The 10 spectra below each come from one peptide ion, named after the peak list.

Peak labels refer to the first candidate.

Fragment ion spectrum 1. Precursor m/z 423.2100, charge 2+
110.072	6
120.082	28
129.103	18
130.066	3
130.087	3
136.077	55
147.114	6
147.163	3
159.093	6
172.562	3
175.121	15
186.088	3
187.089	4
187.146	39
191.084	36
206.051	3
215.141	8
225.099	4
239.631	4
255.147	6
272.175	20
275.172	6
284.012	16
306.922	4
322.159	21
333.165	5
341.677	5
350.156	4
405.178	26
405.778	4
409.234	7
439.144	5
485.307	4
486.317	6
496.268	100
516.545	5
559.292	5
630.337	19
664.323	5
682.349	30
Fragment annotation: 175.121 y1, 272.175 y2, 409.234 y3, 496.268 y4, 682.349 y5, 341.677 y5++, 350.156 b2, 255.147 y2-NH3, 239.631 y4-H2O++, 333.165 y5-NH3++, 322.159 a2, 225.099 int(SH), 110.072 imm. H, 136.077 imm. Y, 159.093 imm. W
Best hit: YWSHPR
Est. probability: 0.98
Organism: Homo sapiens

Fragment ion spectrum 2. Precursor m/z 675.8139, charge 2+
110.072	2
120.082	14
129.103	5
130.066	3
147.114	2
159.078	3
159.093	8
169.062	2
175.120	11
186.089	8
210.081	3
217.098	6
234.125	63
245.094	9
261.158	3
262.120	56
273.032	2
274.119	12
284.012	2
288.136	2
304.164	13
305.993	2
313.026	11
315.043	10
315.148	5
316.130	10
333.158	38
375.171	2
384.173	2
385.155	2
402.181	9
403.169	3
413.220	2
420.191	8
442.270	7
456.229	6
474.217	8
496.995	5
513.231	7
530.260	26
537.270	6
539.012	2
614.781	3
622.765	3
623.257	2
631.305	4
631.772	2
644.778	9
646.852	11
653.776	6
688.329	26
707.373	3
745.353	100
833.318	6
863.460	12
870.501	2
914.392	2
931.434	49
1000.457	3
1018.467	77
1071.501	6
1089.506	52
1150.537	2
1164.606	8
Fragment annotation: 175.120 y1, 304.164 y2, 530.260 y4, 631.305 y5, 688.329 y6, 745.353 y7, 931.434 y8, 1018.467 y9, 1089.506 y10, 262.120 b2, 333.158 b3, 420.191 b4, 513.231 y4-NH3, 1000.457 y9-H2O, 1071.501 y10-H2O, 245.094 b2-NH3, 315.148 b3-H2O, 316.130 b3-NH3, 402.181 b4-H2O, 234.125 a2, 159.078 int(AS), 274.119 int(SW), 120.082 imm. F, 159.093 imm. W
Best hit: NFASWGGTPEER
Est. probability: 0.99
Organism: Homo sapiens

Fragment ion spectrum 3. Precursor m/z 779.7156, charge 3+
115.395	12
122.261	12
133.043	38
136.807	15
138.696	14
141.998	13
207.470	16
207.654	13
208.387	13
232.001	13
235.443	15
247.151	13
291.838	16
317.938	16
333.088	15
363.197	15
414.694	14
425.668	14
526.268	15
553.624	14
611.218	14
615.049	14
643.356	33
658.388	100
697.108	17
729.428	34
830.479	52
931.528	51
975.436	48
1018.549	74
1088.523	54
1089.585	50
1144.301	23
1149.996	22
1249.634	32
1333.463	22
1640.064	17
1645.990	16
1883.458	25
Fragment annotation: 363.197 y3, 658.388 y6, 729.428 y7, 830.479 y8, 931.528 y9, 1018.549 y10, 1089.585 y11, 1249.634 y12, 643.356 b7, 975.436 b10, 1088.523 b11, 526.268 b6-H2O, 333.088 int(C(cam)GD), 133.043 imm. C(cam)
Best hit: SSRGGVVC(cam)GDLC(cam)ASTTAPVVSTR
Est. probability: 0.90
Organism: Homo sapiens

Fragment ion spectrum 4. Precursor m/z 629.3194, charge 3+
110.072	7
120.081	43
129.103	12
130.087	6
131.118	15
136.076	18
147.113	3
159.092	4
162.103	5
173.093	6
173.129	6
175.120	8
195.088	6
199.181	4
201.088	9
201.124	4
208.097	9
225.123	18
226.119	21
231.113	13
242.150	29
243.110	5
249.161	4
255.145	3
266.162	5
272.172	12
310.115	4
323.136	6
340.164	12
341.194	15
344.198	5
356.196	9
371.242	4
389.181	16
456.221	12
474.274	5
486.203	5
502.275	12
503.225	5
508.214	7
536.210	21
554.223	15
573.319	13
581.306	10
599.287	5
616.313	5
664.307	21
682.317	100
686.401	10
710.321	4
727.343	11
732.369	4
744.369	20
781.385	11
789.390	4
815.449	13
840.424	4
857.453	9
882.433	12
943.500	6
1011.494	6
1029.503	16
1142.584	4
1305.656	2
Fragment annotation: 147.113 y1, 341.194 y3, 456.221 y4, 682.317 y6, 781.385 y7, 882.433 y8, 1029.503 y9, 1142.584 y10, 1305.656 y11, 242.150 b2, 356.196 b3, 581.306 b5, 744.369 b6, 857.453 b7, 129.103 y1-H2O, 130.087 y1-NH3, 266.162 y2-H2O, 664.307 y6-H2O, 1011.494 y9-H2O, 225.123 b2-NH3, 727.343 b6-NH3, 840.424 b7-NH3, 173.129 int(TV-CO), 195.088 int(GH), 201.124 int(TV), 226.119 int(PQ), 243.110 int(QN), 310.115 int(DGH), 340.164 int(QNP), 389.181 int(PQY), 503.225 int(NPQY), 536.210 int(PEDGH), 110.072 imm. H, 120.081 imm. F, 136.076 imm. Y
Best hit: LQNPQYIFTVPEDGHK
Est. probability: 0.99
Organism: Homo sapiens

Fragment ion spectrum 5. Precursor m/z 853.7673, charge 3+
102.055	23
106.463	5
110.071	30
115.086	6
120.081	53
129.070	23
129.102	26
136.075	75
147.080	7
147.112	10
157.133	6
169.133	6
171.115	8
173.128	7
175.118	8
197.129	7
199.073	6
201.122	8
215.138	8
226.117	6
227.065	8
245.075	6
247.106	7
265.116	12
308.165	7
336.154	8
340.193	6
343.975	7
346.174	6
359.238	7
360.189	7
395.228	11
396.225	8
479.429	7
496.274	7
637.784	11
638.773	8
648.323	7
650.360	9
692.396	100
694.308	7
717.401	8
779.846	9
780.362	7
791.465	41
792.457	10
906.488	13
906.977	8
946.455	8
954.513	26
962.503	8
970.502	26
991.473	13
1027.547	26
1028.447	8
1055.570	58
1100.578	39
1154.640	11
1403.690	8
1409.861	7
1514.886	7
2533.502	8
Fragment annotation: 147.112 y1, 395.228 y3, 496.274 y4, 692.396 y6, 791.465 y7, 954.513 y8, 1055.570 y9, 1154.640 y10, 245.075 b2, 1028.447 b9, 129.102 y1-H2O, 1027.547 y18-NH3++, 227.065 b2-H2O, 637.784 b11-H2O++, 694.308 b12-H2O++, 102.055 a1, 169.133 int(VP-CO), 173.128 int(VT-CO), 197.129 int(VP), 201.122 int(VT), 215.138 int(TL), 247.106 int(YT-H2O), 265.116 int(YT), 340.193 int(PNK), 360.189 int(YVP), 120.081 imm. F, 136.075 imm. Y
Best hit: EDEDSPNKLYTLVTYVPVTTFK
Est. probability: 0.90
Organism: Homo sapiens

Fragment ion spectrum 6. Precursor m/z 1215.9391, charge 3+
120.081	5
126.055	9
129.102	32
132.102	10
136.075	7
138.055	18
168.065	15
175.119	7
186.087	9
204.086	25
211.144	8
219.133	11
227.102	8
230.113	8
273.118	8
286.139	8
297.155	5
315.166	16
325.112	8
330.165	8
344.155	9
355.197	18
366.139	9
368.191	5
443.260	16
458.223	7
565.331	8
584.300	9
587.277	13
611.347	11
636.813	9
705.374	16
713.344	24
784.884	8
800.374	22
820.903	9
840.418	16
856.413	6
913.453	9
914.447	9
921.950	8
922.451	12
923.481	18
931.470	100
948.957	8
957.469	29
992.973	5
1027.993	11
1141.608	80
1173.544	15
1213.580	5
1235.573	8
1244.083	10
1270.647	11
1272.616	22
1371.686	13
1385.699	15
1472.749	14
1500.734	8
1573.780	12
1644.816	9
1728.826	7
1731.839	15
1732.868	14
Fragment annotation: 132.102 y1, 219.133 y2, 705.374 y6, 931.470 y8, 1141.608 y10, 1270.647 y11, 1371.686 y12, 1472.749 y13, 1573.780 y14, 1644.816 y15, 1731.839 y16, 315.166 b4, 443.260 b5, 611.347 b7, 840.418 b10, 1173.544 b13, 587.277 b13++, 1272.616 b14, 636.813 b14++, 1385.699 b15, 1728.826 b19, 921.950 b20++, 957.469 b21++, 330.165 y3-H2O, 458.223 y4-H2O, 913.453 y8-H2O, 914.447 y8-NH3, 297.155 b4-H2O, 784.884 b17-H2O++, 820.903 b18-NH3++, 856.413 b19-NH3++, 948.957 b21-NH3++, 1027.993 b23-NH3++, 1244.083 b27-NH3++, 129.102 a2, 186.087 int(AN), 211.144 int(PL), 227.102 int(EP), 230.113 int(TQ), 273.118 int(NSA), 286.139 int(GEV), 344.155 int(NSAA), 355.197 int(PEK), 565.331 int(PLPEK), 584.300 int(PEKTQ), 713.344 int(PEKTQE), 120.081 imm. F, 922.451 b20++ iso1
Best hit: VGGTKPAGGDFGEVLNSAANASATTTEPLPEKTQESL as its M+1 isotope
Est. probability: 0.90
Organism: Homo sapiens

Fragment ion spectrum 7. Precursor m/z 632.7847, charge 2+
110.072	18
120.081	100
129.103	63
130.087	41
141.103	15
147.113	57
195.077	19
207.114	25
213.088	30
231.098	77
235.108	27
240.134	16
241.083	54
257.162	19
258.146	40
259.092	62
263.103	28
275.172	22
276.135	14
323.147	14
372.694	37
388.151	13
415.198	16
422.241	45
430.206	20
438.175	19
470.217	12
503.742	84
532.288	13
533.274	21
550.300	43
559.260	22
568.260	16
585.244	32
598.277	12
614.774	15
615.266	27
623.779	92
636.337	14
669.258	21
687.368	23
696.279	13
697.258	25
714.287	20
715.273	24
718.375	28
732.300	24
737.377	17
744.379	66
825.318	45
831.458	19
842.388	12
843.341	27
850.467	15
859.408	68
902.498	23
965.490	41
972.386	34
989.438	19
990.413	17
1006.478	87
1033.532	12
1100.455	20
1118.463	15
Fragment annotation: 147.113 y1, 275.172 y2, 422.241 y3, 550.300 y4, 687.368 y5, 744.379 y6, 372.694 y6++, 859.408 y7, 430.206 y7++, 1006.478 y8, 503.742 y8++, 568.260 y9++, 259.092 b2, 715.273 b6, 843.341 b7, 1118.463 b9, 129.103 y1-H2O, 130.087 y1-NH3, 257.162 y2-H2O, 258.146 y2-NH3, 532.288 y4-H2O, 533.274 y4-NH3, 842.388 y7-NH3, 989.438 y8-NH3, 559.260 y9-H2O++, 241.083 b2-H2O, 388.151 b3-H2O, 697.258 b6-H2O, 825.318 b7-H2O, 972.386 b8-H2O, 1100.455 b9-H2O, 231.098 a2, 623.779 prec-H2O++, 235.108 int(FD-CO), 263.103 int(FD), 276.135 int(QF), 323.147 int(GHQ), 438.175 int(DGHQ), 470.217 int(GHQF), 110.072 imm. H, 120.081 imm. F
Best hit: EEFDGHQFQK
Est. probability: 0.99

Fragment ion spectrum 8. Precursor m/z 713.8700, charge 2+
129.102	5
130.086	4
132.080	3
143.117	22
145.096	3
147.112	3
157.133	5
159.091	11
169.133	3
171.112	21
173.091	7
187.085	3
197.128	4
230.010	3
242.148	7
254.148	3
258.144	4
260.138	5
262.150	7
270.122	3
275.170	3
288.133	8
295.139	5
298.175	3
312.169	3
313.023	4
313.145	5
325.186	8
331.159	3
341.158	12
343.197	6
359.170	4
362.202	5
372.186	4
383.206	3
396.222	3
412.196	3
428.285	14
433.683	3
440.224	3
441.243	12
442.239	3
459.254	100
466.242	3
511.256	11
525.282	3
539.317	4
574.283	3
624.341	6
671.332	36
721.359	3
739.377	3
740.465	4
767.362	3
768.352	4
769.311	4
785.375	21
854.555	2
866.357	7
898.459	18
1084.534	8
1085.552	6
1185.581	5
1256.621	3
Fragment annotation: 147.112 y1, 275.170 y2, 362.202 y3, 459.254 y4, 574.283 y5, 671.332 y6, 785.375 y7, 898.459 y8, 1084.534 y9, 1185.581 y10, 1256.621 y11, 171.112 b2, 242.148 b3, 343.197 b4, 129.102 y1-H2O, 130.086 y1-NH3, 258.144 y2-NH3, 441.243 y4-H2O, 767.362 y7-H2O, 768.352 y7-NH3, 325.186 b4-H2O, 624.341 b6-H2O, 739.377 b7-NH3, 143.117 a2, 145.096 int(AT-CO), 173.091 int(AT), 260.138 int(TW-CO), 270.122 int(TW-H2O), 288.133 int(TW), 341.158 int(ATW-H2O), 359.170 int(ATW), 159.091 imm. W
Best hit: AVATWLNPDPSQK
Est. probability: 0.99
Organism: Homo sapiens

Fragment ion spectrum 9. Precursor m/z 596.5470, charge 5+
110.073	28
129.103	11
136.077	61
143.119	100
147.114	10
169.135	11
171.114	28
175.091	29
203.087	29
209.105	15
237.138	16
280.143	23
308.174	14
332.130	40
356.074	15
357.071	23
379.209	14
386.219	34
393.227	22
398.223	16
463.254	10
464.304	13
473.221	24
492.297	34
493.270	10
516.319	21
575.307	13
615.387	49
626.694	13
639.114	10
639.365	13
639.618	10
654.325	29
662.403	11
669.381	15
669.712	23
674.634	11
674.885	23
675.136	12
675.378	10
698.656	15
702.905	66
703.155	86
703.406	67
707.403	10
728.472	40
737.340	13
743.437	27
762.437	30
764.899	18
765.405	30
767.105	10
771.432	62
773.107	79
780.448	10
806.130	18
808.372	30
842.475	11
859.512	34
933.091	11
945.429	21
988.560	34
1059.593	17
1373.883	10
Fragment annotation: 147.114 y1, 493.270 y5, 737.340 y7, 808.372 y8, 945.429 y9, 473.221 y9++, 626.694 y18+++, 669.381 y19+++, 773.107 y22+++, 806.130 y23+++, 171.114 b2, 662.403 b7, 129.103 y1-H2O, 143.119 a2, 280.143 int(AAH), 308.174 int(AHV), 379.209 int(AAHV), 393.227 int(LAAH), 110.073 imm. H, 669.712 y19+++ iso1
Best hit: GILAAHVPTLQVLRPGLVVVHAEDGTTSK
Est. probability: 0.90
Organism: Homo sapiens

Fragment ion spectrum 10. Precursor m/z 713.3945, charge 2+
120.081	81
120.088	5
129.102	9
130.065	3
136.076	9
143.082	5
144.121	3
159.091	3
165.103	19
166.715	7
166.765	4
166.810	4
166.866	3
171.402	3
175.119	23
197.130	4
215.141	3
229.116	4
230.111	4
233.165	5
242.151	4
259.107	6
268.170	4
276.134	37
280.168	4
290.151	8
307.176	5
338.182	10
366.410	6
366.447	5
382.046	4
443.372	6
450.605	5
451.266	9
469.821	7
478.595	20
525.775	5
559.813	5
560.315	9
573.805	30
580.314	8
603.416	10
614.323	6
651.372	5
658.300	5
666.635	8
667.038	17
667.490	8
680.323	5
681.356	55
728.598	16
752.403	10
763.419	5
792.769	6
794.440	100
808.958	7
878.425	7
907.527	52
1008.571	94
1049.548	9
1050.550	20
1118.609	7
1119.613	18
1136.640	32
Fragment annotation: 175.119 y1, 338.182 y2, 451.266 y3, 580.314 y4, 681.356 y5, 794.440 y6, 907.527 y7, 1008.571 y8, 1136.640 y9, 143.082 b2, 290.151 b3, 1118.609 y9-H2O, 1119.613 y9-NH3, 559.813 y9-H2O++, 614.323 b6-H2O, 197.130 int(TI-H2O), 215.141 int(TI), 276.134 int(FQ), 120.081 imm. F, 136.076 imm. Y
Best hit: AAFQTILTEIYR
Est. probability: 0.99
Organism: Homo sapiens

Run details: Material from Homo sapiens was analysed. Acquired with HCD fragmentation.